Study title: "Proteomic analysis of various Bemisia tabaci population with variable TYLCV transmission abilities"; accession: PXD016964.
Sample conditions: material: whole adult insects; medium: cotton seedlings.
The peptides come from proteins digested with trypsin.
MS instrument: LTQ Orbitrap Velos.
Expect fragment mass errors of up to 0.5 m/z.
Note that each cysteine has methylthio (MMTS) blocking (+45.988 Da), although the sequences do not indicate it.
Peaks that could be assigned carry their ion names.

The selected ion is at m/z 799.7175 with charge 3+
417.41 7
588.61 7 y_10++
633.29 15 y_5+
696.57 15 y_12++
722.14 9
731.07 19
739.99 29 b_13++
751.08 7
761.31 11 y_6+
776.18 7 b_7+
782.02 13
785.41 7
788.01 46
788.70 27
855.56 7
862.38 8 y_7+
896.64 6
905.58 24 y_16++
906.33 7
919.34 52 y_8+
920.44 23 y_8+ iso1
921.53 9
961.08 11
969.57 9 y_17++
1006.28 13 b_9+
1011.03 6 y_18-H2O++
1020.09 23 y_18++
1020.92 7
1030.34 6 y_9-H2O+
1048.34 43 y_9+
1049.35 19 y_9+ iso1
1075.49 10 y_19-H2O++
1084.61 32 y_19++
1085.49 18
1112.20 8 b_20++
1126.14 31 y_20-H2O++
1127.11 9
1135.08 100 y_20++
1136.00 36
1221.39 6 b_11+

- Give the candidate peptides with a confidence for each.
  * KTETQTSTETNKEGTQSELER, confident

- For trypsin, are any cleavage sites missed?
  2 in total, after K1 and K12.

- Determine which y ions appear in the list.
  y5, y6, y7, y8, y9, y10, y12, y16, y17, y18, y19 and y20.

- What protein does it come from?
  26S proteasome non-ATPase regulatory subunit 4 (BEMITA_LOCUS1728, A0A9P0A1M1), residues 236 to 256.

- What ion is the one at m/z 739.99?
  Ion: b_13++. m/z: 739.99. Corresponds to the first 13 residues (KTETQTSTETNKE), charge 2+.